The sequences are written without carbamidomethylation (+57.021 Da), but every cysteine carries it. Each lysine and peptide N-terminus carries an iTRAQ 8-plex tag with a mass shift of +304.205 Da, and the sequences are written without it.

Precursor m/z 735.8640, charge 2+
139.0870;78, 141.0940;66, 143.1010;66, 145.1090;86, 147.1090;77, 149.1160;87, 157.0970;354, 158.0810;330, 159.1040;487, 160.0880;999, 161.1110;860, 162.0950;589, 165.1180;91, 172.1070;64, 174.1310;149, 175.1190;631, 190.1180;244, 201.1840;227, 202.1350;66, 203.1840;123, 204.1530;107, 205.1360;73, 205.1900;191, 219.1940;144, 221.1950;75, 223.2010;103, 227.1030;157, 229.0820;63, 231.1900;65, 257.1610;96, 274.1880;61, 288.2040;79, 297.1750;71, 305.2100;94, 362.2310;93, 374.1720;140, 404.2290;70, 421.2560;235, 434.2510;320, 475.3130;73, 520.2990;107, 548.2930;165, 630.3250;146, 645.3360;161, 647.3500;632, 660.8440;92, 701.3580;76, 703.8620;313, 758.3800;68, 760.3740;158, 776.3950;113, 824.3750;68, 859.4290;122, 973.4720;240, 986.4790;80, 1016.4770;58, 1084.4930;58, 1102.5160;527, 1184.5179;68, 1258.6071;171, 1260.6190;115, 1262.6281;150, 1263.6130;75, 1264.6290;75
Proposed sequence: ENM[Oxidation]EPEFVR (prob. 99%)
Elemental formula: C56[13C]7H99N16[15N]O21S
Monoisotopic mass: 1469.7127 Da
Error: +0.5 ppm
Explained intensity: 33%
Protein match: ThiC-associated domain-containing protein (PHATRDRAFT_38085, B7G4W8)
Precursor neutral mass: 1469.713 Da
Order taken from the database: P5-E6
Annotation:
y1 +R	175.12
y2 +V	274.19
y3 +F	421.26
y5 +PE	647.35
y6 +E	776.40
b1 +E	434.25
b2 +N	548.29
b4 +M[Oxidation]E	824.38
y2-NH3	257.16
y3-NH3	404.23
y5-NH3	630.33
y6-H2O	758.38
y7-CH4SO	859.43
y8-CH4SO	973.47
b4-CH4SO	760.37
b6-CH4SO	986.48
a2	520.30
precursor-CH4SO++	703.86
PEF internal	374.17
cleaved tag	305.21

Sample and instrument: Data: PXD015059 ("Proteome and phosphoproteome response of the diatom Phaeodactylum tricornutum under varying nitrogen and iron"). Sampled organism(s): Phaeodactylum tricornutum. Sample conditions: material: cells. Digestion protease: trypsin. Measurements were performed with LTQ Orbitrap Velos as the instrument.